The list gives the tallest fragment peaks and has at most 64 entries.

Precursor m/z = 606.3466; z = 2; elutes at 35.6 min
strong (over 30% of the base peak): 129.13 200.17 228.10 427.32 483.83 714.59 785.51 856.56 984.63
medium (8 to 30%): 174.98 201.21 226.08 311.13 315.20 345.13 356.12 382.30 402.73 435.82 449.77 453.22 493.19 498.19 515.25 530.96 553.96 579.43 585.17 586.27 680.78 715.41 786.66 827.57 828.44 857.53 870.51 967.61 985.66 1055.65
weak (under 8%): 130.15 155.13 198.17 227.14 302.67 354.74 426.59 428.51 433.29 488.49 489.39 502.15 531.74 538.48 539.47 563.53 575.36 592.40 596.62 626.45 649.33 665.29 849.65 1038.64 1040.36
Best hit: [+57.0215]-VAQAAQANLIR
Reliability: 0.85
Alternatives: something else - 0.15
Modifications: carbamidomethylation on the N-terminus
Calculated mass: 1210.6782 Da
Precursor error: +0.4 ppm
Cleavages seen: 8 of 10
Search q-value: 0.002
Neutral mass: 1210.679 Da
Stretches of unproven order: N8-I10
Marked peaks: 129.13 a1 | 174.98 y1 | 200.17 a2 | 228.10 b2 | 356.12 b3 | 427.32 b4 | 428.51 b4 isotope | 498.19 b5 | 515.25 y4 | 586.27 y5 | 626.45 b6 | 714.59 y6 | 715.41 y6 isotope | 785.51 y7 | 786.66 y7 isotope | 856.56 y8 | 857.53 y8 isotope | 967.61 y9-17 | 984.63 y9 | 985.66 y9 isotope | 1038.64 y10-17 | 1055.65 y10

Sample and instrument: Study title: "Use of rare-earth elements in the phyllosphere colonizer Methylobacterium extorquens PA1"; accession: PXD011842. Sample from Methylorubrum extorquens PA1. The proteins had been digested by trypsin. Instrument: Orbitrap Fusion (fragmentation by HCD). Low-resolution MS/MS; allow 0.5 m/z on fragment masses.